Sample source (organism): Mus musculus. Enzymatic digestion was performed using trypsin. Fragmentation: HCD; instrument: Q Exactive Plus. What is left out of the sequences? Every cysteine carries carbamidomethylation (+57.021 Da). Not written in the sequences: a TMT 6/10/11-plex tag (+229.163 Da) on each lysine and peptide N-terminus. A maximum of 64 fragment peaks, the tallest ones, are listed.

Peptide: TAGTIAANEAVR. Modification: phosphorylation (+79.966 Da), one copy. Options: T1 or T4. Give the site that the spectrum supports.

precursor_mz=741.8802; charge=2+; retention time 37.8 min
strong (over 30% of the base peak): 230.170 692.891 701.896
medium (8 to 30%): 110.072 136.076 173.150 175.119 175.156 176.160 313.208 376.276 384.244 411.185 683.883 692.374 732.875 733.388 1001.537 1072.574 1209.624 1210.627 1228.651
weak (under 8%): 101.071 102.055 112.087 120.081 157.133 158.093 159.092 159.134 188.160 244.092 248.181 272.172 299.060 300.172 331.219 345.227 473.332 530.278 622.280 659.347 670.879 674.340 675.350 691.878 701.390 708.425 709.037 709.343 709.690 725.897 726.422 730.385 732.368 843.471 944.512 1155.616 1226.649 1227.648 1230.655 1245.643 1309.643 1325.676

On the basis of b1 at 411.185, y10 at 1001.537 and y11 at 1072.574, the site that fits is T1, not T4. The site is T1: T[+79.9663]AGTIAANEAVR.

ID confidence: very strong, 99%
What each peak is: 175.119: y1 | 345.227: y3 | 659.347: y6 | 730.385: y7 | 843.471: y8 | 944.512: y9 | 1001.537: y10 | 1072.574: y11 | 411.185: b1 | 158.093: y1-NH3 | 384.244: b2-H3PO4 | 622.280: b4-H2O | 692.891: p-H3PO4^2 | 732.875: p-H2O^2 | 102.055: immonium E | 112.087: immonium R-NH3 | 230.170: intact tag